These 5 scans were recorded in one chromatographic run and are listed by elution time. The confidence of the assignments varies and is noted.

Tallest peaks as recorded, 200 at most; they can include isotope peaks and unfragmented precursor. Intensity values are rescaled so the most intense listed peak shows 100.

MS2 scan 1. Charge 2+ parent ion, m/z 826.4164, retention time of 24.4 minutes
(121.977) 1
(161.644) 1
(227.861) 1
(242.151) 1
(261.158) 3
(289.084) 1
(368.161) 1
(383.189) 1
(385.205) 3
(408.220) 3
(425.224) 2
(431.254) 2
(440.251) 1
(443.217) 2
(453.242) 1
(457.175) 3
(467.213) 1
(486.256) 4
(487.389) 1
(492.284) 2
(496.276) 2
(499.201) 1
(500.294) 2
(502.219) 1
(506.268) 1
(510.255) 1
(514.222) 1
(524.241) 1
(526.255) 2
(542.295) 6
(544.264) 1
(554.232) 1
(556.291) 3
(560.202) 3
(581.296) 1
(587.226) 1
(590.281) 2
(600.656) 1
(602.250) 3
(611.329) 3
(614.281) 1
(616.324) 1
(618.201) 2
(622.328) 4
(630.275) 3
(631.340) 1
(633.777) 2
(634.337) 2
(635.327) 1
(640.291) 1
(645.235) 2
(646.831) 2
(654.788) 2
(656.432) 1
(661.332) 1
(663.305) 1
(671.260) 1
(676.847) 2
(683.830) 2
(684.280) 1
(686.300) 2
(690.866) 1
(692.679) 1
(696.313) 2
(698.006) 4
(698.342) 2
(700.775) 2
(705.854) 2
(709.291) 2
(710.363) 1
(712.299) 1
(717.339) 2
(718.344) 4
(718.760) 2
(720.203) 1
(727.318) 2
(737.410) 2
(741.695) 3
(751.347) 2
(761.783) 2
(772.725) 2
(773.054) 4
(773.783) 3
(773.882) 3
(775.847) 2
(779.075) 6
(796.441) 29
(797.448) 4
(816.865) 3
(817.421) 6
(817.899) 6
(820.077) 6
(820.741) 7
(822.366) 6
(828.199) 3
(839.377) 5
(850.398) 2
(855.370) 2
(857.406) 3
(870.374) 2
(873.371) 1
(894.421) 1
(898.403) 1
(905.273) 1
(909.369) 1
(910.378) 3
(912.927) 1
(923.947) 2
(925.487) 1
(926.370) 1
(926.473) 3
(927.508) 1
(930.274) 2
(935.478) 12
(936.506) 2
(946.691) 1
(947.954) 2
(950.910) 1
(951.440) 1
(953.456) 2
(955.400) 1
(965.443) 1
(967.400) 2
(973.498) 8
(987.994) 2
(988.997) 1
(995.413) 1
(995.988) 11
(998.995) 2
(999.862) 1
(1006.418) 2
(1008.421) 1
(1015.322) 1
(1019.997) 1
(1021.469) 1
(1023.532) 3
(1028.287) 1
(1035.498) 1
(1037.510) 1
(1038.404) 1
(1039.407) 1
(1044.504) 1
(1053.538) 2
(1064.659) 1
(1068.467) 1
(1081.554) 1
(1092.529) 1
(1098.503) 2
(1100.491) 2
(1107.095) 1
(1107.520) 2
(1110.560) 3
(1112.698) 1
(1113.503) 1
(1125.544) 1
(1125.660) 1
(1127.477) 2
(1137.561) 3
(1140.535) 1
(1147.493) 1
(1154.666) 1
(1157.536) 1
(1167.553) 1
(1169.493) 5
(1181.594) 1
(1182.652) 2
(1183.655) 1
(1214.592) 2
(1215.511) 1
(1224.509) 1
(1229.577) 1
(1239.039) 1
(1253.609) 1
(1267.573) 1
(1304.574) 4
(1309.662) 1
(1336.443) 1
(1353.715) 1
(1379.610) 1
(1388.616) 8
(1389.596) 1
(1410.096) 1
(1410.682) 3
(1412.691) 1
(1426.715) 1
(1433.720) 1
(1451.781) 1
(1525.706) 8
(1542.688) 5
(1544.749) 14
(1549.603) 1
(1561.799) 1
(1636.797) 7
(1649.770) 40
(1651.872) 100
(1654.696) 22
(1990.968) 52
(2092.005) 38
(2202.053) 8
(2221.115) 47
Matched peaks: 796.44 [y6]; 925.49 [y7]; 1053.54 [y8]; 1110.56 [y9]; 1181.59 [y10]; 1309.66 [y11]; 705.85 [y12^2+]; 242.15 [b2]; 953.46 [b9]; 453.24 [b4-H2O]; 581.30 [b6-H2O]; 839.38 [b8-NH3]; 817.42 [precursor-H2O^2+]; 797.45 [y6 M+1]
Match: LQTQAGQEPPQWIR (confidence 0.30)

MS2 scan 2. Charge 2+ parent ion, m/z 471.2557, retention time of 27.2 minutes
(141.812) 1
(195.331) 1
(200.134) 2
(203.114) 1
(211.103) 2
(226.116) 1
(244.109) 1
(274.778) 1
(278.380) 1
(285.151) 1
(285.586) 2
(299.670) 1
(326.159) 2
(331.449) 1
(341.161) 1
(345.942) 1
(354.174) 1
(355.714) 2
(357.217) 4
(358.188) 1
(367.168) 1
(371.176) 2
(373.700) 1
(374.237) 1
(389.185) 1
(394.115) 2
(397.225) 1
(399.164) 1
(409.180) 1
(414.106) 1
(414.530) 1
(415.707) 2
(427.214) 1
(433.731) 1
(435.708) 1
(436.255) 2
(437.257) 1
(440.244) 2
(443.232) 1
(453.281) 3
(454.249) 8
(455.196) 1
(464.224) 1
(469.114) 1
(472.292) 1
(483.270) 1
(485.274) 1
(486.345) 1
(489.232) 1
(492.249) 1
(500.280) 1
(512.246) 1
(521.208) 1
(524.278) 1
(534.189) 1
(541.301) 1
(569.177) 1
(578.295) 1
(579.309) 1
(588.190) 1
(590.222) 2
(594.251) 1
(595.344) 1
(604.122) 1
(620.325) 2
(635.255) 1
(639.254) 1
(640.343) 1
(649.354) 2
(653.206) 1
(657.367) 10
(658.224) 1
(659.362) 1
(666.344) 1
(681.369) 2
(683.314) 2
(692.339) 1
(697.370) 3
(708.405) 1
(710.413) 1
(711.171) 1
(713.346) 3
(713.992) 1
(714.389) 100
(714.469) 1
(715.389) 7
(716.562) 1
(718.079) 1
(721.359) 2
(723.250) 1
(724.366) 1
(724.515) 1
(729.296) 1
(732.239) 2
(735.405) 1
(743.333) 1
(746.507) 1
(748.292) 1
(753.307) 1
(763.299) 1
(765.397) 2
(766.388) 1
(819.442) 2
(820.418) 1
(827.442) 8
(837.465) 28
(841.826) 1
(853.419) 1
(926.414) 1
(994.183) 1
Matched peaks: no assignments
Match: no confident match

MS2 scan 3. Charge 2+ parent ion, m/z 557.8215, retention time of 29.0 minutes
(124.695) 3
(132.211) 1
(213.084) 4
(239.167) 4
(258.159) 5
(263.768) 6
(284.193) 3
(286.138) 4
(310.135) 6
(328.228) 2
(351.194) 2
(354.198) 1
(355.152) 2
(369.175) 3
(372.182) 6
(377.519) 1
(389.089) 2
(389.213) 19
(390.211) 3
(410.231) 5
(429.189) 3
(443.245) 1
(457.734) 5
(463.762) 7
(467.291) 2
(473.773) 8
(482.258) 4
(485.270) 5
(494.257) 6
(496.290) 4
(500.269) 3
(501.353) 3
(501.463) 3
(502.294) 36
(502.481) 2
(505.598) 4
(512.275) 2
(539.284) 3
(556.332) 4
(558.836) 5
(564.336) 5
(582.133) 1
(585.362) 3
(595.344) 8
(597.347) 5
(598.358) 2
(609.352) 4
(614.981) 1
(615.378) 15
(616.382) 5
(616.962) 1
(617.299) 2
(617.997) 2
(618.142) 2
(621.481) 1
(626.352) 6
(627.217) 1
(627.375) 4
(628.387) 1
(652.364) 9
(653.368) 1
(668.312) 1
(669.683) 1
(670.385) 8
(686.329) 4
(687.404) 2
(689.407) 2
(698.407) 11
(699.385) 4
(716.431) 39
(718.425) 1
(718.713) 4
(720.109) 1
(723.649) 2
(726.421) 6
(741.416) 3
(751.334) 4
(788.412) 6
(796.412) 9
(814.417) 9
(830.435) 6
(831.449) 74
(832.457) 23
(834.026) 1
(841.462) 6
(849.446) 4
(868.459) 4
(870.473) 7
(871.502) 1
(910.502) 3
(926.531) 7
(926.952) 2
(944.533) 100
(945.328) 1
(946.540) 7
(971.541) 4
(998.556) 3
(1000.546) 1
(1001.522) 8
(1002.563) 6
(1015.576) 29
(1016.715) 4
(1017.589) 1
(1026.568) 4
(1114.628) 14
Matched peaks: no assignments
Match: unknown

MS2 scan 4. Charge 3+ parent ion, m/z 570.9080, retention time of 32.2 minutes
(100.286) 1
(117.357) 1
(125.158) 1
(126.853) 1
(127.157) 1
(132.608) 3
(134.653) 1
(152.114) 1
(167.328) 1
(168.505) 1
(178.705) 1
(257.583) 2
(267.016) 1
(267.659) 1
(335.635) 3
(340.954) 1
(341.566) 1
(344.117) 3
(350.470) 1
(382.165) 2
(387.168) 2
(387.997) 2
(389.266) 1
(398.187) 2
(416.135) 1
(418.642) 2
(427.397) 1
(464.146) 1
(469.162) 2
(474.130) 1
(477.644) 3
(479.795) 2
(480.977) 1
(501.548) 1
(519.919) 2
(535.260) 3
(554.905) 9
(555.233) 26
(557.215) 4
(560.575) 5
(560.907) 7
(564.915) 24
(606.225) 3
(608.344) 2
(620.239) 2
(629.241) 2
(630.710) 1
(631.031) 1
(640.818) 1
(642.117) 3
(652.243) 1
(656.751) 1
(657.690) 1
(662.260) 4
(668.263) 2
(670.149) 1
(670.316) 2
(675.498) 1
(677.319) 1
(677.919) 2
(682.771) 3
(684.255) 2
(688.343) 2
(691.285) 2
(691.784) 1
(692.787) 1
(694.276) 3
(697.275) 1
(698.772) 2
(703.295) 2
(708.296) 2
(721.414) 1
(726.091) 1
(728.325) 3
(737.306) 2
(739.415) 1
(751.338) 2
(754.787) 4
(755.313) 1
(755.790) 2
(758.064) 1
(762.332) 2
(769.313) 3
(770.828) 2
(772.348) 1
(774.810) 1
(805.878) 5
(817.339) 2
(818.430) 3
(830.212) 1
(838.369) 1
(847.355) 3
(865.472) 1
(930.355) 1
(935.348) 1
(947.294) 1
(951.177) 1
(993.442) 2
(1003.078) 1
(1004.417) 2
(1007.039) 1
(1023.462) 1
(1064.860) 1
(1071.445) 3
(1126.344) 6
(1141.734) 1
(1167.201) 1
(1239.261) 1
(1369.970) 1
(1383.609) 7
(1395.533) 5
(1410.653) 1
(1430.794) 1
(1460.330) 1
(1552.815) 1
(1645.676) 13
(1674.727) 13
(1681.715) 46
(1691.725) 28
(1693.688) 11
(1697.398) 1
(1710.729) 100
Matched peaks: no assignments
Match: unassigned

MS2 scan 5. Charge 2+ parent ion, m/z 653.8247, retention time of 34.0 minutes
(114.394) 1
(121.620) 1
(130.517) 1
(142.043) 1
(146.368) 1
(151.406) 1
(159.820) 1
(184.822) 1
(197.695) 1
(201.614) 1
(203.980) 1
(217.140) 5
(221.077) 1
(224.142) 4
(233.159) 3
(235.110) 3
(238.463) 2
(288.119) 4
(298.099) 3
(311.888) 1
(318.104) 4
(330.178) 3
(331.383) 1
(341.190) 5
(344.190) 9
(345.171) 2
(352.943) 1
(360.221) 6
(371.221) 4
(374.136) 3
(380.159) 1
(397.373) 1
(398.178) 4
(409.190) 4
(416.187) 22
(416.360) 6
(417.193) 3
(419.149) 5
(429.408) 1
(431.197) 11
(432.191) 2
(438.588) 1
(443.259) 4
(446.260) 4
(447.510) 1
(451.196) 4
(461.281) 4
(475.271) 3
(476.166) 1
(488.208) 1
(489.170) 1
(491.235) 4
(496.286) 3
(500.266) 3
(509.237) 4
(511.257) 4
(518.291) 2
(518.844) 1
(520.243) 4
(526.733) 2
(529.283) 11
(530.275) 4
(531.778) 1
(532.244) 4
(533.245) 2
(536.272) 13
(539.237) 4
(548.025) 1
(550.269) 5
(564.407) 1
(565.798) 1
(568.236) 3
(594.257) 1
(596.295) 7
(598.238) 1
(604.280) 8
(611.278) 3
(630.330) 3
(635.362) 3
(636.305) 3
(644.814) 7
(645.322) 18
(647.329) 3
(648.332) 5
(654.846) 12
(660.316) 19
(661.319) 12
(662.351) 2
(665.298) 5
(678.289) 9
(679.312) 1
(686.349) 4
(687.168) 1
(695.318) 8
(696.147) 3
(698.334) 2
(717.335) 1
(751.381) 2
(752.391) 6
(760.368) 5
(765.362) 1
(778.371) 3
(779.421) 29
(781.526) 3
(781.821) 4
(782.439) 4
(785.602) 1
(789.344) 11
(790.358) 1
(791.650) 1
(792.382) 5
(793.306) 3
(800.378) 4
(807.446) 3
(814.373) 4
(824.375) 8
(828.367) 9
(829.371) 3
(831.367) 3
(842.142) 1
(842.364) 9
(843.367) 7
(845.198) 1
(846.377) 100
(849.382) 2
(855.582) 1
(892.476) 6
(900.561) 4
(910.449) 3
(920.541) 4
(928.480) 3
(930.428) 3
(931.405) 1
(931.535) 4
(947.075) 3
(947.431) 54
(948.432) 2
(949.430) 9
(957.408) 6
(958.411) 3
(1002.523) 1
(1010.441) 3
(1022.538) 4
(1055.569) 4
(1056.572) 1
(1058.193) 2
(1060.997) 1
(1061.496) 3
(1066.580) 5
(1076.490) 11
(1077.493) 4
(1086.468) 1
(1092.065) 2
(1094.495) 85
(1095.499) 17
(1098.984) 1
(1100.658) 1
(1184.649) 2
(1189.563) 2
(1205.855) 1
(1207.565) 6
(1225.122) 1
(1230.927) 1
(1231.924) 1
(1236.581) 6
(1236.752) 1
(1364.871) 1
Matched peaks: no assignments
Match: none found

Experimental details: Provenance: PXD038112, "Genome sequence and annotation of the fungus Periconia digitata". The sample was taken from Periconia digitata. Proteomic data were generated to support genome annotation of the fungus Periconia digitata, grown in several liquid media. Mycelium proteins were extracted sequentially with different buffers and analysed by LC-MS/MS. Conditions of this sample: strain: Y3 (CNCM I-4278); material: mycelium. Enzyme: trypsin. The mass spectrometer was timsTOF Pro.